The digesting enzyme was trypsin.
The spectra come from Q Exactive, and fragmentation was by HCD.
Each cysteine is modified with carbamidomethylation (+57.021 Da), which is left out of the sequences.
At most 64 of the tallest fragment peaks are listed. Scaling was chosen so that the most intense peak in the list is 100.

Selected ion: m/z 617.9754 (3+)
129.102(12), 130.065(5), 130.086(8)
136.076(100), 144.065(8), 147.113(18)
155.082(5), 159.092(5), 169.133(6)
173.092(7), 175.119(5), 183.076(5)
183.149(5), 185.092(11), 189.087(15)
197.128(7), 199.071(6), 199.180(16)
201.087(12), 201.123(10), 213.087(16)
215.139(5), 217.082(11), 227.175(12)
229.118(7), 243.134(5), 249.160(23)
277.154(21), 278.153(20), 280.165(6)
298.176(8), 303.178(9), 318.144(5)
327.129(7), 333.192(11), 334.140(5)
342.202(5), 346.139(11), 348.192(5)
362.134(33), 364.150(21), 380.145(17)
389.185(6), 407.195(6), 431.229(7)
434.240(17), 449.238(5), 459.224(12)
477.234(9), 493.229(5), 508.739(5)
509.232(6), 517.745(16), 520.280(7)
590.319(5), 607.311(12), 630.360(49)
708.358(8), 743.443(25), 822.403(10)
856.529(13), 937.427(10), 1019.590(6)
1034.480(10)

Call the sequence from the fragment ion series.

The precursor ion at m/z 617.9754 carries charge 3+, so its neutral mass is 1850.904 Da.

Series: y; read from: C-terminus; start: water plus a proton (19.018):
y1 147.113: +128.095 = K
y2 278.153: +131.040 = M
y3 407.195: +129.042 = E
y4 520.280: +113.085 = L/I
y5 607.311: +87.031 = S
y6 708.358: +101.047 = T
y7 822.403: +114.045 = N
y8 937.427: +115.024 = D
y9 1034.480: +97.053 = P
Intact peptide (MH+) less the final y ion: 817.43 = a stretch that the mass alone does not identify

In the b series, reading runs from the N-terminus and begins at a proton (1.007):
b2 201.087: +200.080 = a gap that may be A + E (this step gives no order)
b3 364.150: +163.063 = Y
b4 477.234: +113.084 = L/I
b5 590.319: +113.085 = L/I

Given the precursor mass, the b ion at 590.319 and the y ion at 1034.480 break bonds that are 228.12 apart: a gap that may be D + L/I, or E + V (this step gives no order)

What the steps support is [gap 200.080]YLL[gap 228.12]PDNTSLEMK; they leave the rest open. Read L as L or I.

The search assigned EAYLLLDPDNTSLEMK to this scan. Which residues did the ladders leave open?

- EA: calculated 200.080, observed 200.080
- LD: calculated 228.111, observed 228.12
Peptide mass: 1850.897 Da (calculated).

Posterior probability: 0.99
Fragment matches: 129.10 [y1-H2O] | 130.09 [y1-NH3] | 136.08 [imm(Y)] | 147.11 [y1] | 173.09 [a2] | 183.08 [b2-H2O] | 185.09 [int. DP-CO] | 189.09 [int. TS] | 199.18 [int. LL-CO] | 201.09 [b2] | 201.12 [int. SL] | 213.09 [int. DP] | 215.14 [int. LE-CO] | 227.18 [int. LL] | 229.12 [int. LD] | 243.13 [int. LE] | 249.16 [int. YL-CO] | 277.15 [int. YL] | 278.15 [y2] | 327.13 [int. PDN] | 342.20 [int. LLD] | 346.14 [b3-H2O] | 348.19 [int. AYL] | 364.15 [b3] | 389.19 [y3-H2O] | 407.20 [y3] | 449.24 [a4] | 459.22 [b4-H2O] | 477.23 [b4] | 508.74 [y9-H2O++] | 509.23 [y9-NH3++] | 517.75 [y9++] | 520.28 [y4] | 590.32 [b5] | 607.31 [y5] | 708.36 [y6] | 822.40 [y7] | 937.43 [y8] | 1034.48 [y9]